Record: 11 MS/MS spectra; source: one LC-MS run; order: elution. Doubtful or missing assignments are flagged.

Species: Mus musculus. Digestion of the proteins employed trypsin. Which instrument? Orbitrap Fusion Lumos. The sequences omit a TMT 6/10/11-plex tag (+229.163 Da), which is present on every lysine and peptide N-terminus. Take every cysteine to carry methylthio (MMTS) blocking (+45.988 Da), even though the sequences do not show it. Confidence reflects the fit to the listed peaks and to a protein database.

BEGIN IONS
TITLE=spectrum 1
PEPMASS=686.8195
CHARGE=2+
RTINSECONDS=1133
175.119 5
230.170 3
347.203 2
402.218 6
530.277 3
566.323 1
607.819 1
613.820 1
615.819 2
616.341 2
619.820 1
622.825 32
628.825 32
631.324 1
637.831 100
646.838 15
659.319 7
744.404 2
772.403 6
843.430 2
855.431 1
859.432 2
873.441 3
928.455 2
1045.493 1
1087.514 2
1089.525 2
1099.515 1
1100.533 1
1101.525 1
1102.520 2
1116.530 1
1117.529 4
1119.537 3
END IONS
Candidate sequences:
  GDQELSS[Phospho]TAR (95%)
Stretches of unproven order: G1-D2, T8-A9
Labelled peaks: 175.119 = y1, 347.203 = y3, 402.218 = b2, 530.277 = b3, 659.319 = b4, 772.403 = b5, 859.432 = b6, 616.341 = y6-H3PO4, 873.441 = y8-H3PO4, 928.455 = b7-H3PO4, 1100.533 = b9-H3PO4, 631.324 = a4, 744.404 = a5, 637.831 = precursor-H3PO4++, 230.170 = cleaved tag

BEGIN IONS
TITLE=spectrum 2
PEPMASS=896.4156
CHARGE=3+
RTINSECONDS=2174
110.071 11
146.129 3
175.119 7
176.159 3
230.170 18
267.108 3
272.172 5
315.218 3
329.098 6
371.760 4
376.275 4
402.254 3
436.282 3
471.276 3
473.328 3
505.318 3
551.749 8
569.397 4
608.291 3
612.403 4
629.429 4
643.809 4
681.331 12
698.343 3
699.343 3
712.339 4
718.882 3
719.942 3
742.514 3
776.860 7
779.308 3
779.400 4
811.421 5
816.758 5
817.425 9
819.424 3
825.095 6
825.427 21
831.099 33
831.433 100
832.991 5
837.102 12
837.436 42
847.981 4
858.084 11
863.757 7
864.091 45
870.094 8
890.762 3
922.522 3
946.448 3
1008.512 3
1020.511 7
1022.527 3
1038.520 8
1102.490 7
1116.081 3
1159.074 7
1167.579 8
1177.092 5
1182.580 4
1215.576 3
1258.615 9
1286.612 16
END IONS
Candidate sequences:
  TAS[Phospho]ETRS[Phospho]EGSEYEEIPKR (40%)
  TAS[Phospho]ET[Phospho]RSEGSEYEEIPKR (15%)
  TASET[Phospho]RS[Phospho]EGSEYEEIPKR (10%)
  TAS[Phospho]ETRSEGSEY[Phospho]EEIPKR (5%)
These differ only in where the modification sits.
Labelled peaks, taking the likeliest candidate: 175.119 = y1, 629.429 = y3, 315.218 = y3++, 742.514 = y4, 371.760 = y4++, 436.282 = y5++, 718.882 = y10++, 402.254 = b2, 612.403 = y3-NH3, 471.276 = b3-H3PO4, 863.757 = precursor-H3PO4+++, 230.170 = cleaved tag

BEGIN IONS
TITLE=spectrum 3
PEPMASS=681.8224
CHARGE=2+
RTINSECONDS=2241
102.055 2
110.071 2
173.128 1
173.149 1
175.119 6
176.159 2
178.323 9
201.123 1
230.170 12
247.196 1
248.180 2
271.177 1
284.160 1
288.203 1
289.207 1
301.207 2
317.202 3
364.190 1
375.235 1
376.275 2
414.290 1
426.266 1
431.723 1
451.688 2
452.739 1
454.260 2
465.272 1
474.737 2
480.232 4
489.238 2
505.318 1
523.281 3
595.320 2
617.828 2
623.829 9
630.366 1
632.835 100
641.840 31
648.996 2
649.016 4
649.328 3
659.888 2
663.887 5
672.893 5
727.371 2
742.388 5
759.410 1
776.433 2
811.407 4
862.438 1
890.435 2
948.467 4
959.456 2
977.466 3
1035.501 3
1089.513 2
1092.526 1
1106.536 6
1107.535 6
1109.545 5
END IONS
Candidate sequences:
  SHS[Phospho]FGYSIR (99%)
Stretches of unproven order: G5-Y6
Labelled peaks: 175.119 = y1, 288.203 = y2, 375.235 = y3, 595.320 = y5, 742.388 = y6, 317.202 = b1, 454.260 = b2, 271.177 = y2-NH3, 811.407 = y7-H3PO4, 948.467 = y8-H3PO4, 474.737 = y8-H3PO4++, 523.281 = b3-H3PO4, 727.371 = b5-H3PO4, 364.190 = b5-H3PO4++, 890.435 = b6-H3PO4, 977.466 = b7-H3PO4, 489.238 = b7-H3PO4++, 289.207 = a1, 426.266 = a2, 632.835 = precursor-H3PO4++, 173.128 = int. SI-CO, 201.123 = int. SI, 110.071 = Imm-H, 230.170 = cleaved tag

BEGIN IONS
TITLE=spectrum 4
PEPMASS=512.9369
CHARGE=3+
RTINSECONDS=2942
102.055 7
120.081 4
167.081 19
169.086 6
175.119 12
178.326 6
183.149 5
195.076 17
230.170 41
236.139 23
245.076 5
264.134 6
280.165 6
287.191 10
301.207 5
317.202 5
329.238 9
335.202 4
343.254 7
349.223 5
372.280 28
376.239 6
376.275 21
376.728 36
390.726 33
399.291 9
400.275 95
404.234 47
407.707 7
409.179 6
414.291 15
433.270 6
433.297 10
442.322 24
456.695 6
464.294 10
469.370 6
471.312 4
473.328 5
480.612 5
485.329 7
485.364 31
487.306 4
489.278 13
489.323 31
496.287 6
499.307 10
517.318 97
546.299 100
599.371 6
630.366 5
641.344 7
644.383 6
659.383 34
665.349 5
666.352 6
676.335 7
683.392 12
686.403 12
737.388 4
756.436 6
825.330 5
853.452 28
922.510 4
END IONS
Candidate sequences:
  SSIPS[Phospho]PIGGSLGR (99%)
Stretches of unproven order: P4-S5, G9-G12
Labelled peaks: 175.119 = y1, 489.278 = y5, 546.299 = y6, 659.383 = y7, 756.436 = y8, 317.202 = b1, 404.234 = b2, 517.318 = b3, 236.139 = y5-H2O++, 922.510 = y10-H3PO4, 499.307 = b3-H2O, 683.392 = b5-H3PO4, 376.239 = a2, 489.323 = a3, 230.170 = cleaved tag

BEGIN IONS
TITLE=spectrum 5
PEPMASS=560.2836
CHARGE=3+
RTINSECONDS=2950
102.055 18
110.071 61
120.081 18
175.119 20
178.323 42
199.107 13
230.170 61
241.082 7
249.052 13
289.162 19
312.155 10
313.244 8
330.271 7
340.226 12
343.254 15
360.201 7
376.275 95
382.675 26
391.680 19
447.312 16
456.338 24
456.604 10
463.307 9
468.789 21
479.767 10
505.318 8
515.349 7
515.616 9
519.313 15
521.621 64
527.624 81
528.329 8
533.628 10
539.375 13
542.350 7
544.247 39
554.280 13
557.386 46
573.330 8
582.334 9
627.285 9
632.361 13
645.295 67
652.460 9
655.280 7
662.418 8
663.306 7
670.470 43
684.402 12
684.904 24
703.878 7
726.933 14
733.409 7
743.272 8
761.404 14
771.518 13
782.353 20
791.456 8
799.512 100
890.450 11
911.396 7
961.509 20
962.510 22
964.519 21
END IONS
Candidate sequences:
  LLTLEHTGS[Phospho]ENR (99%)
Stretches of unproven order: G8-E10
Labelled peaks: 175.119 = y1, 289.162 = y2, 743.272 = y6, 343.254 = b1, 456.338 = b2, 557.386 = b3, 670.470 = b4, 799.512 = b5, 468.789 = b6++, 519.313 = b7++, 544.247 = y5-H3PO4, 645.295 = y6-H3PO4, 782.353 = y7-H3PO4, 391.680 = y7-H3PO4++, 911.396 = y8-H3PO4, 539.375 = b3-H2O, 652.460 = b4-H2O, 582.334 = b9-H3PO4++, 703.878 = b11-H3PO4++, 771.518 = a5, 527.624 = precursor-H3PO4+++, 554.280 = precursor-H2O+++, 102.055 = Imm-E, 110.071 = Imm-H, 230.170 = cleaved tag

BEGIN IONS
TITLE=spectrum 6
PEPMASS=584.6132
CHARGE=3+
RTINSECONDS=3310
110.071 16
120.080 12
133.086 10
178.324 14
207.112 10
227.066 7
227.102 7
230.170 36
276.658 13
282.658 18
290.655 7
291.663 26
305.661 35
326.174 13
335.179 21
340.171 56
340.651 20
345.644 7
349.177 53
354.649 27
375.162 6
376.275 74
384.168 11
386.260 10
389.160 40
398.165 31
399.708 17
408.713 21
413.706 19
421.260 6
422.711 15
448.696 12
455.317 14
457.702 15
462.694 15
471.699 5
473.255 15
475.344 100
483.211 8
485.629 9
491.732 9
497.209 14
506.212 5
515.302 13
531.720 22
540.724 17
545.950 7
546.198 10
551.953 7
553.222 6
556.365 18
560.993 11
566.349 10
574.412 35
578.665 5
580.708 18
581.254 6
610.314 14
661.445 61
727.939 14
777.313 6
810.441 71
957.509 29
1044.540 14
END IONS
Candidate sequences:
  S[Phospho]SSHSFCSVVK (80%)
  SS[Phospho]SHSFCSVVK (15%)
These differ only in where the modification sits.
Labelled peaks, taking the likeliest candidate: 376.275 = y1, 475.344 = y2, 574.412 = y3, 661.445 = y4, 810.441 = y5, 957.509 = y6, 1044.540 = y7, 354.649 = b4++, 398.165 = b5++, 471.699 = b6++, 546.198 = b7++, 473.255 = b3-H3PO4, 553.222 = b3-H2O, 610.314 = b4-H3PO4, 305.661 = b4-H3PO4++, 345.644 = b4-H2O++, 777.313 = b5-H2O, 349.177 = b5-H3PO4++, 389.160 = b5-H2O++, 422.711 = b6-H3PO4++, 462.694 = b6-H2O++, 497.209 = b7-H3PO4++, 540.724 = b8-H3PO4++, 580.708 = b8-H2O++, 551.953 = precursor-H3PO4+++, 110.071 = Imm-H, 120.080 = Imm-F, 230.170 = cleaved tag

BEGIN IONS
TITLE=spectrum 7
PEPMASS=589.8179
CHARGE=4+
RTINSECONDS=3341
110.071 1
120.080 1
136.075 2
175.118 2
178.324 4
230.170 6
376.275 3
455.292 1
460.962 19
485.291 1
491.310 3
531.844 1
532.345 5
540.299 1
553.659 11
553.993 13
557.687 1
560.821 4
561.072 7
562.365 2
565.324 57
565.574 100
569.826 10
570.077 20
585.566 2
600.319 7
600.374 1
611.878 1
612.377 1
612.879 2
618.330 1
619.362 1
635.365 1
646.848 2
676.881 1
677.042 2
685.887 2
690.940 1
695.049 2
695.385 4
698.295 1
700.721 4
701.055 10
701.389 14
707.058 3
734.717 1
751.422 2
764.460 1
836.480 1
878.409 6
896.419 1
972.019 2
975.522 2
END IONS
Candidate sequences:
  S[Phospho]VSDYDGKLSSFKR (45%)
  SVS[Phospho]DYDGKLSSFKR (40%)
These differ only in where the modification sits.
Labelled peaks, taking the likeliest candidate: 175.118 = y1, 690.940 = y8++, 460.962 = y8+++, 553.659 = y10+++, 698.295 = b4, 836.480 = y5-NH3, 485.291 = b3-H3PO4, 600.319 = b4-H3PO4, 878.409 = b6-H3PO4, 646.848 = b8-H3PO4++, 565.324 = precursor-H3PO4++++, 585.566 = precursor-NH3++++, 120.080 = Imm-F, 136.075 = Imm-Y, 230.170 = cleaved tag, 553.993 = y10+++ iso1, 565.574 = precursor-H3PO4++++ iso1

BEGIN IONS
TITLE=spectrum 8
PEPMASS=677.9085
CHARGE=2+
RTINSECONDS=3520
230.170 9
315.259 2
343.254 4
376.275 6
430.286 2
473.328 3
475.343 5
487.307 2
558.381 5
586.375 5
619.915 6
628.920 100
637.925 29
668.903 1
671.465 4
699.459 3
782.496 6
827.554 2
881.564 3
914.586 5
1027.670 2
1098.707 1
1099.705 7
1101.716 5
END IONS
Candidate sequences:
  LSGVLT[Phospho]VK (99%)
Stretches of unproven order: none
Labelled peaks: 376.275 = y1, 475.343 = y2, 343.254 = b1, 430.286 = b2, 487.307 = b3, 586.375 = b4, 699.459 = b5, 558.381 = y3-H3PO4, 671.465 = y4-H3PO4, 827.554 = y6-H3PO4, 914.586 = y7-H3PO4, 782.496 = b6-H3PO4, 881.564 = b7-H3PO4, 315.259 = a1, 628.920 = precursor-H3PO4++, 668.903 = precursor-H2O++, 230.170 = cleaved tag

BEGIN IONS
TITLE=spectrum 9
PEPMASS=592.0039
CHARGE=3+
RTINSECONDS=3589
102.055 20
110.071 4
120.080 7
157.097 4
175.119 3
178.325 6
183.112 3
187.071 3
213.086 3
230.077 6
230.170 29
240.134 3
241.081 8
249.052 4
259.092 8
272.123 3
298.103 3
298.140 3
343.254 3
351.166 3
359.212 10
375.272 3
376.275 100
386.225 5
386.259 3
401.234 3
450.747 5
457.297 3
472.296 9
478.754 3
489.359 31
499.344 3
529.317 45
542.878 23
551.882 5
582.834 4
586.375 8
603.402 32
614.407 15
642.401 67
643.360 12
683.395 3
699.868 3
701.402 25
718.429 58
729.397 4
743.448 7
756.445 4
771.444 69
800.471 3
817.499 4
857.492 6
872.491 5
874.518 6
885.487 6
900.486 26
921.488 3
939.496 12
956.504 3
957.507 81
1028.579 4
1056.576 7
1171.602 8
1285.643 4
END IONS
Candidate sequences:
  ELGLEEGVDNLK (99%)
Stretches of unproven order: none
Labelled peaks: 376.275 = y1, 489.359 = y2, 603.402 = y3, 718.429 = y4, 817.499 = y5, 874.518 = y6, 359.212 = b1, 472.296 = b2, 529.317 = b3, 642.401 = b4, 771.444 = b5, 900.486 = b6, 957.507 = b7, 1056.576 = b8, 1171.602 = b9, 1285.643 = b10, 586.375 = y3-NH3, 701.402 = y4-NH3, 800.471 = y5-NH3, 857.492 = y6-NH3, 939.496 = b7-H2O, 614.407 = a4, 743.448 = a5, 872.491 = a6, 1028.579 = a8, 157.097 = int. GV, 187.071 = int. EG, 230.077 = int. DN, 241.081 = int. EE-H2O, 259.092 = int. EE, 272.123 = int. GVD, 102.055 = Imm-E, 230.170 = cleaved tag

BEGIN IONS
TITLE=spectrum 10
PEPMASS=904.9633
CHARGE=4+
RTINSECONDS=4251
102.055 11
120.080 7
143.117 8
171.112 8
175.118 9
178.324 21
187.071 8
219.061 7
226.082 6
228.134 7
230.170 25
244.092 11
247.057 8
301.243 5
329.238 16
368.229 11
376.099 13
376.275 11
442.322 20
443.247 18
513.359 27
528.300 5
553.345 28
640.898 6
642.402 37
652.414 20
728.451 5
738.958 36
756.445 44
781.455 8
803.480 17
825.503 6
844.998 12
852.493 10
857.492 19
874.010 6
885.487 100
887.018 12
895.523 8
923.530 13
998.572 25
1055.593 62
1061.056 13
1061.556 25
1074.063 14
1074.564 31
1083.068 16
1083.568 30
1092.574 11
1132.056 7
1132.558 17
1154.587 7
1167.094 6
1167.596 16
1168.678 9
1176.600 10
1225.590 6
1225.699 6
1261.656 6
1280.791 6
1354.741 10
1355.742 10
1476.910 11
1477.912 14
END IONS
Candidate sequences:
  VLAENEIGIGEPCETT[Phospho]EPVKAAEVPAPIR (90%)
  VLAENEIGIGEPCET[Phospho]TEPVKAAEVPAPIR (10%)
These differ only in where the modification sits.
Stretches of unproven order: P12-T16, P18-V19, P25-I28
Labelled peaks, taking the likeliest candidate: 175.118 = y1, 553.345 = y5, 652.414 = y6, 781.455 = y7, 852.493 = y8, 923.530 = y9, 1280.791 = y10, 640.898 = y10++, 1476.910 = y12, 738.958 = y12++, 803.480 = y13++, 1132.056 = y18++, 329.238 = b1, 442.322 = b2, 513.359 = b3, 642.402 = b4, 756.445 = b5, 885.487 = b6, 998.572 = b7, 1055.593 = b8, 1168.678 = b9, 1225.699 = b10, 1354.741 = b11, 368.229 = y3-NH3, 844.998 = y14-H3PO4++, 895.523 = y15-H3PO4++, 1083.068 = y18-H3PO4++, 301.243 = a1, 728.451 = a5, 857.492 = a6, 143.117 = int. IG-CO, 171.112 = int. IG, 187.071 = int. GE, 219.061 = int. PC-CO, 226.082 = int. EN-H2O, 228.134 = int. GIG, 244.092 = int. EN, 247.057 = int. PC, 376.099 = int. EPC, 825.503 = int. PVKAAE, 102.055 = Imm-E, 230.170 = cleaved tag, 1083.568 = y18-H3PO4++ iso1, 1132.558 = y18++ iso1, 1355.742 = b11 iso1, 1477.912 = y12 iso1

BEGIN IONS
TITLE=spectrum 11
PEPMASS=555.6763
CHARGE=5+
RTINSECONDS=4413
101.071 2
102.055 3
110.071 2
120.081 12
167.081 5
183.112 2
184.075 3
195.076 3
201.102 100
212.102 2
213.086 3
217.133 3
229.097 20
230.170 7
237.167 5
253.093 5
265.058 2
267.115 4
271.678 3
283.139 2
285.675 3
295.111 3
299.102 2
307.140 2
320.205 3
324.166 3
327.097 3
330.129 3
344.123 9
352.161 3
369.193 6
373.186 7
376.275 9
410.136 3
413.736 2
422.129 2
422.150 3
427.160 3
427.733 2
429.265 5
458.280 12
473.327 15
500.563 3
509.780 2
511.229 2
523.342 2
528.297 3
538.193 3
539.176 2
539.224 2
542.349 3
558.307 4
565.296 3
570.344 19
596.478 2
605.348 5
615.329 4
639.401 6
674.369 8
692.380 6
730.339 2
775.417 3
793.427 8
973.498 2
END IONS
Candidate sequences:
  IDFSTPFQVEEVDDVSPS[Phospho]PK (90%)
Stretches of unproven order: I1-D2, P6-S16, P17-S18
Labelled peaks: 376.275 = y1, 473.327 = y2, 237.167 = y2++, 369.193 = y4++, 458.280 = b2, 605.348 = b3, 692.380 = b4, 793.427 = b5, 542.349 = y3-H3PO4, 271.678 = y3-H3PO4++, 639.401 = y4-H3PO4, 320.205 = y4-H3PO4++, 674.369 = b4-H2O, 775.417 = b5-H2O, 330.129 = int. VDD, 373.186 = int. PFQ, 730.339 = int. PFQVEE, 101.071 = Imm-Q, 102.055 = Imm-E, 120.081 = Imm-F, 230.170 = cleaved tag